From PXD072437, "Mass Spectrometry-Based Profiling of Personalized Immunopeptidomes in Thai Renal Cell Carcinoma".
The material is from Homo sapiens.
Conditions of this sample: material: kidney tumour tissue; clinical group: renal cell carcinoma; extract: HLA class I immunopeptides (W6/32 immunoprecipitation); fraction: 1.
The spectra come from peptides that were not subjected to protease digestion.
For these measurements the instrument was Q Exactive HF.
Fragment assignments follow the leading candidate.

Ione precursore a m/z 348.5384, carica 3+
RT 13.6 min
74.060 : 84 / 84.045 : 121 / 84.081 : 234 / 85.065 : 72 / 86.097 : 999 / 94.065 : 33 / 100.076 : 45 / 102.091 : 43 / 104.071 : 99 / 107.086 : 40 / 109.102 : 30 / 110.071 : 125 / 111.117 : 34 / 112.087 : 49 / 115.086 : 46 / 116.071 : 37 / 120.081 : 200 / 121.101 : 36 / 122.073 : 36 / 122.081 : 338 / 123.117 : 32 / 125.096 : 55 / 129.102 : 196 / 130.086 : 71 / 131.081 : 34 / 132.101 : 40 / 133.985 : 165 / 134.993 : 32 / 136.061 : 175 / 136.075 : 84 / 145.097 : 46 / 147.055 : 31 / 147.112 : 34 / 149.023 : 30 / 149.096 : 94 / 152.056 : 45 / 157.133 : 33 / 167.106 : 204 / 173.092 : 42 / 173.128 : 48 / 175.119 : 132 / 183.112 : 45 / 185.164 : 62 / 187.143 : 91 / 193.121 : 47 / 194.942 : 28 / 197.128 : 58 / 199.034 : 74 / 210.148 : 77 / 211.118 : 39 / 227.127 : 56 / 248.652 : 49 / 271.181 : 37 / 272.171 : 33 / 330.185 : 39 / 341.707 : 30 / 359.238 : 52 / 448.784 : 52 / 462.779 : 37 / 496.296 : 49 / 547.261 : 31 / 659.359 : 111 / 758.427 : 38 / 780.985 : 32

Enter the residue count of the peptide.
Peptide length = 9 residues.

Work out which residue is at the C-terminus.
R, that is, arginine.

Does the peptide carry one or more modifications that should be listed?
No modification to report.

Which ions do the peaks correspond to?
y1 at 175.119, y3 at 359.238, y4 at 496.296, y4^2 at 248.652, y5 at 659.359, y5^2 at 330.185, y6 at 758.427, b2 at 173.092, a2 at 145.097, T immonium at 74.060, L/I immonium at 86.097, H immonium at 110.071, R-NH3 immonium at 112.087, Y immonium at 136.075

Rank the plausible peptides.
  ATIVYHLAR (99%)

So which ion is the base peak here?
m/z 86.097 is identified as L/I immonium, representing the immonium ion of leucine or isoleucine.